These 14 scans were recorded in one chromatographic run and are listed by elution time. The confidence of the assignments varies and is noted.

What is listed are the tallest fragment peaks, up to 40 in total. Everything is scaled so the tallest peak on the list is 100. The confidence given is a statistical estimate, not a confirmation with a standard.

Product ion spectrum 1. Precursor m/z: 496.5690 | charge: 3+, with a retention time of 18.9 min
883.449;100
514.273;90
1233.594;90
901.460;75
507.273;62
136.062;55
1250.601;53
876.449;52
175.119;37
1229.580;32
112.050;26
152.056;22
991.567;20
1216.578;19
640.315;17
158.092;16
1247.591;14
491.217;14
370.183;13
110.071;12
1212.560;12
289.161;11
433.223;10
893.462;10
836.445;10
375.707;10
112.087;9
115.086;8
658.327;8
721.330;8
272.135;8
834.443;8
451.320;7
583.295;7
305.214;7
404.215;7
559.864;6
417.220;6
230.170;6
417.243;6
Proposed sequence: (+304.21)-SDSRGS(+79.97)PQGGR (firm)
Error: +0.1 ppm
Bond coverage: 7 of 10
Protein's organism: Mus musculus
Peak identities: 883.449 is y9-H3PO4, 514.273 is y5, 507.273 is b2, 876.449 is b6-H3PO4, 175.119 is y1, 640.315 is y7-H3PO4, 158.092 is y1-NH3, 491.217 is y9²⁺, 289.161 is y3, 375.707 is b4²⁺, 112.087 is immonium R-NH3, 272.135 is y3-NH3, 583.295 is y6-H3PO4, 305.214 is tag ion, 404.215 is b5²⁺, 417.220 is y4

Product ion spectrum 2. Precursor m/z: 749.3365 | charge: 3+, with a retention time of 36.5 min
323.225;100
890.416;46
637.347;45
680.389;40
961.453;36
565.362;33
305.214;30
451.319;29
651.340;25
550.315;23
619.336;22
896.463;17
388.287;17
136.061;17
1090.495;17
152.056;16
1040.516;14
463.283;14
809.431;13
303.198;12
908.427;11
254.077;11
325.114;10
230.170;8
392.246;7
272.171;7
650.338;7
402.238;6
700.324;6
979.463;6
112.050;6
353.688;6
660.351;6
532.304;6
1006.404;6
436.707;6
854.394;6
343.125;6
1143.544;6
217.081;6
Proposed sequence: (+304.21)-SASSS(+79.97)SDAEGSSEDNK(+304.21) (fair); alternatively (+304.21)-SASSSS(+79.97)DAEGSSEDNK(+304.21) (speculative); alternatively (+304.21)-SASS(+79.97)SSDAEGSSEDNK(+304.21) (speculative)
The peaks do not settle the modification site.
Protein's organism: Mus musculus
Peak identities (top candidate): 637.347 is b4, 680.389 is y3, 565.362 is y2, 305.214 is tag ion, 451.319 is y1, 550.315 is b3, 619.336 is b4-H2O, 896.463 is y5, 1040.516 is y7, 463.283 is b2, 809.431 is y4, 908.427 is b7-H3PO4, 392.246 is b1, 979.463 is b8-H3PO4, 532.304 is b3-H2O, 1006.404 is b7, 217.081 is int(SE)

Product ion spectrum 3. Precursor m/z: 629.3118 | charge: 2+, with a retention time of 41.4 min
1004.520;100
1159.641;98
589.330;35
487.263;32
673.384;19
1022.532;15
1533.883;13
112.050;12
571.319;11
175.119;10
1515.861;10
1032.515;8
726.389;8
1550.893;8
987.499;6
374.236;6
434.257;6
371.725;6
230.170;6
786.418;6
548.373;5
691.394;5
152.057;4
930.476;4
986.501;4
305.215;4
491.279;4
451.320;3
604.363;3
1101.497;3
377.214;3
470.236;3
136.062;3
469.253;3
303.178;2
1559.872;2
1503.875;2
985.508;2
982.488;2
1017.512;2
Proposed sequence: (+304.21)-EGLS(+79.97)PSQR (firm)
Error: +0.3 ppm
Bond coverage: 6 of 7
Protein's organism: Mus musculus
Peak identities: 487.263 is y4, 673.384 is b4-H3PO4, 175.119 is y1, 726.389 is y7-H3PO4, 434.257 is b1, 305.215 is tag ion, 491.279 is b2, 604.363 is b3, 470.236 is y4-NH3, 469.253 is y4-H2O, 303.178 is y2

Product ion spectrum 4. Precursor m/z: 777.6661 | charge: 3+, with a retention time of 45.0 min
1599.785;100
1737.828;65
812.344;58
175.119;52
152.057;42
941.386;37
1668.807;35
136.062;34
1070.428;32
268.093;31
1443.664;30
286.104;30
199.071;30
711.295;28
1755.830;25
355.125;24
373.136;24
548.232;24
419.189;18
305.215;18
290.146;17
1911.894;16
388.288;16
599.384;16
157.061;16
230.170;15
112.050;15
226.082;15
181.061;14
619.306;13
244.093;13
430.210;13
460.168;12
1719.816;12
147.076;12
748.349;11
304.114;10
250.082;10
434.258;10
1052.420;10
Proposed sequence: (+42.01)-SSSSSSS(+79.97)PK(+304.21)EETYEEDR (tentative); alternatively (+42.01)-SSSS(+79.97)SSSPK(+304.21)EETYEEDR (speculative); alternatively (+42.01)-SSSSS(+79.97)SSPK(+304.21)EETYEEDR (speculative); alternatively (+42.01)-SSSSSS(+79.97)SPK(+304.21)EETYEEDR (speculative)
The peaks do not settle the modification site.
Protein's organism: Mus musculus
Peak identities (top candidate): 1599.785 is y10, 812.344 is y6, 175.119 is y1, 941.386 is y7, 1668.807 is y11-H3PO4, 1070.428 is y8, 286.104 is b3-H2O, 199.071 is b2-H2O, 711.295 is y5, 1755.830 is y12-H3PO4, 373.136 is b4-H2O, 548.232 is y4, 419.189 is y3, 305.215 is tag ion, 290.146 is y2, 460.168 is b5-H2O, 304.114 is b3, 1052.420 is y8-H2O

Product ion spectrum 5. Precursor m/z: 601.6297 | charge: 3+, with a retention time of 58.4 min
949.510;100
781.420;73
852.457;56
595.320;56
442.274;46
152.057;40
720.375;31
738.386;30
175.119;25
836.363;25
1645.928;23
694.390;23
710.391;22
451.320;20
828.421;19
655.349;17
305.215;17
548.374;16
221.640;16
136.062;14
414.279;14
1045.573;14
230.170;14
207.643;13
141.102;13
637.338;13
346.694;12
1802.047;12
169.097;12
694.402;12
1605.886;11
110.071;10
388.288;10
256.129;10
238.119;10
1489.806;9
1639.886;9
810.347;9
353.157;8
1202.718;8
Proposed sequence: (+304.21)-HSS(+79.97)GTPASVGSLYR (tentative); alternatively (+304.21)-HS(+79.97)SGTPASVGSLYR (speculative); alternatively (+304.21)-HSSGT(+79.97)PASVGSLYR (speculative)
The peaks do not settle the modification site.
Peak identities (top candidate): 949.510 is y9, 781.420 is y7, 852.457 is y8, 595.320 is y5, 442.274 is b1, 175.119 is y1, 836.363 is b5-H2O, 694.390 is y6, 655.349 is b4-H3PO4, 305.215 is tag ion, 221.640 is b1²⁺, 414.279 is a1, 141.102 is int(PA-CO), 169.097 is int(PA), 110.071 is immonium H, 256.129 is int(GTP), 238.119 is int(GTP-H2O)

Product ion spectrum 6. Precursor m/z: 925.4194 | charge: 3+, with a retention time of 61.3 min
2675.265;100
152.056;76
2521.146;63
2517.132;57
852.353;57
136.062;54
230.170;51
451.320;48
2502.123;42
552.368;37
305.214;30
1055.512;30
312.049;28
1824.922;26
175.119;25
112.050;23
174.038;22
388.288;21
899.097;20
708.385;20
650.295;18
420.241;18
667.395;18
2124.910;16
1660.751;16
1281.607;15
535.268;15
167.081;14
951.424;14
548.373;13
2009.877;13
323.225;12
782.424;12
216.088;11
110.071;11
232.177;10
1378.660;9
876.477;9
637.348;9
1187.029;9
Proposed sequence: (+304.21)-DDDSDVHS(+79.97)PRYSFSDDTK(+304.21) (tentative); alternatively (+304.21)-DDDSDVHSPRYSFS(+79.97)DDTK(+304.21) (speculative); alternatively (+304.21)-DDDSDVHSPRYS(+79.97)FSDDTK(+304.21) (speculative)
The peaks do not settle the modification site.
Protein's organism: Mus musculus
Peak identities (top candidate): 852.353 is b5, 451.320 is y1, 552.368 is y2, 305.214 is tag ion, 1824.922 is y13-H3PO4, 650.295 is b3, 420.241 is b1, 667.395 is y3, 2124.910 is b16-H3PO4, 1660.751 is b12-H3PO4, 535.268 is b2, 951.424 is b6, 2009.877 is b15-H3PO4, 782.424 is y4, 110.071 is immonium H

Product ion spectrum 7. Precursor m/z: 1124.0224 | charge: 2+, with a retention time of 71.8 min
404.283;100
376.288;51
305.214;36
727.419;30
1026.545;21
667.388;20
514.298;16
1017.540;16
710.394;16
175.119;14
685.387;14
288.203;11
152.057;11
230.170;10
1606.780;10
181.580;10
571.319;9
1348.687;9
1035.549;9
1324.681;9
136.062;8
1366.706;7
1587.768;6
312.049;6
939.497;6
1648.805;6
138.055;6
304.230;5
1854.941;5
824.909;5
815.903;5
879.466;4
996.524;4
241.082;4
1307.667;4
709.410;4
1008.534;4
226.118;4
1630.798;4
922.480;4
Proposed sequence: (+304.21)-VPS(+79.97)DSSLGT(+79.97)PDGRPELR (tentative); alternatively (+304.21)-VPS(+79.97)DSS(+79.97)LGTPDGRPELR (speculative); alternatively (+304.21)-VPS(+79.97)DS(+79.97)SLGTPDGRPELR (speculative)
The peaks do not settle the modification site.
Protein's organism: Mus musculus
Peak identities (top candidate): 404.283 is b1, 376.288 is a1, 305.214 is tag ion, 727.419 is y6, 514.298 is y4, 710.394 is y6-NH3, 175.119 is y1, 685.387 is b4-H3PO4, 288.203 is y2, 1366.706 is y13-H3PO4, 939.497 is y8, 709.410 is y6-H2O, 922.480 is y8-NH3

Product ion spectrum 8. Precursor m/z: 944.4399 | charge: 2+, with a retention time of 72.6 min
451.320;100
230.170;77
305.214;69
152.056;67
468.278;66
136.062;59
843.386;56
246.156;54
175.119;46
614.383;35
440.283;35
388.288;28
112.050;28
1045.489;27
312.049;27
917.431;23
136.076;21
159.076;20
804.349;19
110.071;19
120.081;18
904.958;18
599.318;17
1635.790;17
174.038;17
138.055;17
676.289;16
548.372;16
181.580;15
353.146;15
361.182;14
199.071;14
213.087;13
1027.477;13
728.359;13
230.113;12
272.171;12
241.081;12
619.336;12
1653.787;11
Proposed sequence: (+304.21)-YMEDSTY(+79.97)YK(+304.21) (tentative); alternatively (+304.21)-YMEDST(+79.97)YYK(+304.21) (speculative); alternatively (+304.21)-YMEDS(+79.97)TYYK(+304.21) (speculative)
The peaks do not settle the modification site.
Protein's organism: Mus musculus
Peak identities (top candidate): 451.320 is y1, 305.214 is tag ion, 468.278 is b1, 843.386 is b4, 614.383 is y2, 440.283 is a1, 1045.489 is y5, 136.076 is immonium Y, 599.318 is b2, 1027.477 is y5-H2O, 728.359 is b3

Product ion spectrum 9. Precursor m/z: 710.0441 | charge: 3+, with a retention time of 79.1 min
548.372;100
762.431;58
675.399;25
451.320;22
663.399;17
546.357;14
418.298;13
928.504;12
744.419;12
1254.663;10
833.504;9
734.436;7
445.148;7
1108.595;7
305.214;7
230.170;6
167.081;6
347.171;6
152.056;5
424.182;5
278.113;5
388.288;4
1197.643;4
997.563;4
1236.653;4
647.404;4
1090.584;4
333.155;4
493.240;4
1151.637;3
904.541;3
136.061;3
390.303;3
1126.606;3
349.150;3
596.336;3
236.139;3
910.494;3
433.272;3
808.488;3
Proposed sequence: (+304.21)-LQESPS(+79.97)PTAGIDPK(+304.21) (good)
Error: -0.2 ppm
Bond coverage: 9 of 13
Protein's organism: Mus musculus
Peak identities: 548.372 is y2, 762.431 is b4, 675.399 is b3, 451.320 is y1, 663.399 is y3, 546.357 is b2, 418.298 is b1, 928.504 is b6-H3PO4, 744.419 is b4-H2O, 1254.663 is b10-H3PO4, 833.504 is y5, 734.436 is a4, 305.214 is tag ion, 1197.643 is b9-H3PO4, 647.404 is a3, 904.541 is y6, 390.303 is a1, 1126.606 is b8-H3PO4

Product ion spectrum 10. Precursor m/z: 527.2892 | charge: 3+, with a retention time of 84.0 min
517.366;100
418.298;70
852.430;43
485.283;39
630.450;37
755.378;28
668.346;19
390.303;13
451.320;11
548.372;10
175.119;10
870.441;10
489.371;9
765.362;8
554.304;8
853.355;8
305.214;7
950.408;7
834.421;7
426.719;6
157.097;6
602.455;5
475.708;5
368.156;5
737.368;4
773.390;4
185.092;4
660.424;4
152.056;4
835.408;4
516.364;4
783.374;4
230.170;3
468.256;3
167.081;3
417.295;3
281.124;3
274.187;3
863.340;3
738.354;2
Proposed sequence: (+304.21)-LVLPSNS(+79.97)PNVR (firm)
Error: +0.1 ppm
Bond coverage: 7 of 10
Protein's organism: Mus musculus
Peak identities: 517.366 is b2, 418.298 is b1, 852.430 is y8-H3PO4, 485.283 is y4, 630.450 is b3, 755.378 is y7-H3PO4, 668.346 is y6-H3PO4, 390.303 is a1, 175.119 is y1, 489.371 is a2, 554.304 is y5-H3PO4, 853.355 is y7, 305.214 is tag ion, 950.408 is y8, 426.719 is y8-H3PO4²⁺, 157.097 is int(PS-CO), 602.455 is a3, 475.708 is y8²⁺, 185.092 is int(PS), 468.256 is y4-NH3, 167.081 is int(PS-H2O), 274.187 is y2

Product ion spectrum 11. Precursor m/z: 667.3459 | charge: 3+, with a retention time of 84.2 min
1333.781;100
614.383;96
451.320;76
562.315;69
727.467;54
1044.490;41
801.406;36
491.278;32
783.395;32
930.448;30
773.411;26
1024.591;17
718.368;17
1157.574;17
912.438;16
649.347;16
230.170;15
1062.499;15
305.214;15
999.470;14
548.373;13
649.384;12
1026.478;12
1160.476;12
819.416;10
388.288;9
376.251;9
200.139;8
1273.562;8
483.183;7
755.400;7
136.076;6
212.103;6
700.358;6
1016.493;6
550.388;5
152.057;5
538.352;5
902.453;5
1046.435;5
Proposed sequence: (+304.21)-ADASS(+79.97)TENILYK(+304.21) (good); alternatively (+304.21)-ADASST(+79.97)ENILYK(+304.21) (speculative)
The peaks do not settle the modification site.
Error: -0.1 ppm
Bond coverage: 9 of 11
Protein's organism: Mus musculus
Peak identities (top candidate): 614.383 is y2, 451.320 is y1, 562.315 is b3, 727.467 is y3, 491.278 is b2, 718.368 is b5-H3PO4, 649.347 is b4, 1062.499 is b8-H3PO4, 305.214 is tag ion, 1160.476 is b8, 819.416 is b6-H3PO4, 376.251 is b1, 1273.562 is b9, 136.076 is immonium Y, 1046.435 is b7

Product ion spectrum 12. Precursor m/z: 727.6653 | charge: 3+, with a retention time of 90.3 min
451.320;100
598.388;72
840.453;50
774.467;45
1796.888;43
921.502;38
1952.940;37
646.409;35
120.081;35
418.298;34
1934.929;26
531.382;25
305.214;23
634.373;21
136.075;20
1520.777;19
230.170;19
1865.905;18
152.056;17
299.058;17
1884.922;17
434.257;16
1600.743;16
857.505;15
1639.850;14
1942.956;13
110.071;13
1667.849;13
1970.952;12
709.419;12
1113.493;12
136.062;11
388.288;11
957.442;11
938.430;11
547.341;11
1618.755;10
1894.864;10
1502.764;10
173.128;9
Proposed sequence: (+304.21)-ILDQM(+15.99)PATPSS(+79.97)PM(+15.99)YVD (tentative); alternatively (+304.21)-ILDQM(+15.99)PAT(+79.97)PSSPM(+15.99)YVD (speculative); alternatively (+304.21)-ILDQM(+15.99)PATPSSPM(+15.99)Y(+79.97)VD (speculative); alternatively (+304.21)-ILDQM(+15.99)PATPS(+79.97)SPM(+15.99)YVD (speculative)
The peaks do not settle the modification site.
Protein's organism: Mus musculus
Peak identities (top candidate): 774.467 is b4, 921.502 is b5, 646.409 is b3, 418.298 is b1, 531.382 is b2, 305.214 is tag ion, 136.075 is immonium Y, 857.505 is b5-CH4SO

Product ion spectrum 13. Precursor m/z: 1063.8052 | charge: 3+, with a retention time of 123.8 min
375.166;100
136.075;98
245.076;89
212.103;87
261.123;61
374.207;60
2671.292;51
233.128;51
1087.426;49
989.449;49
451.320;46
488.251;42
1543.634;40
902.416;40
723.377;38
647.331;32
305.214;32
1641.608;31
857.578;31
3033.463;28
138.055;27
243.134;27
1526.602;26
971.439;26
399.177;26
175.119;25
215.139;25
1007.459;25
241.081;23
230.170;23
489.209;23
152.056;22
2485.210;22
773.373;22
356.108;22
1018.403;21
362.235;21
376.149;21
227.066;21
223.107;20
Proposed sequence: (+304.21)-GSSEGS(+79.97)ESYEEDPYLVVNPNYLLED (tentative); alternatively (+304.21)-GSS(+79.97)EGSESYEEDPYLVVNPNYLLED (speculative); alternatively (+304.21)-GS(+79.97)SEGSESYEEDPYLVVNPNYLLED (speculative)
The peaks do not settle the modification site.
Peak identities (top candidate): 375.166 is int(PNY), 136.075 is immonium Y, 245.076 is y2-H2O, 374.207 is int(PYL), 1087.426 is b8-H2O, 488.251 is int(PNYL), 1543.634 is b12-H3PO4, 647.331 is b4-H2O, 305.214 is tag ion, 1641.608 is b12, 1526.602 is b11, 1007.459 is b8-H3PO4, 489.209 is int(NPNY), 1018.403 is b7, 362.235 is b1, 376.149 is int(DPY)

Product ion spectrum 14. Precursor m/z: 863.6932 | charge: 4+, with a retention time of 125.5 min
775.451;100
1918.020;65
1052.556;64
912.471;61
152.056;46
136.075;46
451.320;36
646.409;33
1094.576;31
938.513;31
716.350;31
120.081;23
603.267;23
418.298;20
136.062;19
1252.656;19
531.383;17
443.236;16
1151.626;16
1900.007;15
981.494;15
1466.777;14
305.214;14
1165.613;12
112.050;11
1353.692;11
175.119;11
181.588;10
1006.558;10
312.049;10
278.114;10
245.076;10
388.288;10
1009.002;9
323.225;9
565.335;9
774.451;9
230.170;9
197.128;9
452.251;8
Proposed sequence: (+304.21)-LLDEYNVTPSPPGTVLTSALS(+79.97)PVLC(+57.02)GPNR (firm)
Error: +0.2 ppm
Bond coverage: 12 of 28
Protein's organism: Mus musculus
Peak identities: 775.451 is b4, 1918.020 is y19-H3PO4, 1052.556 is b6, 912.471 is y8, 136.075 is immonium Y, 646.409 is b3, 1094.576 is y10-H3PO4, 938.513 is b5, 716.350 is y6, 603.267 is y5, 418.298 is b1, 531.383 is b2, 443.236 is y4, 1151.626 is b7, 981.494 is y9-H3PO4, 1466.777 is y14-H3PO4, 305.214 is tag ion, 1165.613 is y11-H3PO4, 1353.692 is y13-H3PO4, 175.119 is y1, 278.114 is int(YN), 245.076 is int(DE), 565.335 is int(PPGTVL), 197.128 is int(PV), 452.251 is int(PPGTV)

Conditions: Species sampled: Mus musculus. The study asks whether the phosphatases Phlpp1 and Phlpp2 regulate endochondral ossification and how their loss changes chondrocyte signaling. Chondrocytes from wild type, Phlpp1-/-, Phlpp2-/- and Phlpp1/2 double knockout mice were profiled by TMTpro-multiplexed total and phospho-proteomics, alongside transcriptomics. Experimental condition: material: chondrocytes; extract: phosphopeptide enriched (Fe-NTA); fraction: 06. The protein sample was treated with trypsin for digestion. Instrument for these spectra: Orbitrap Fusion Lumos.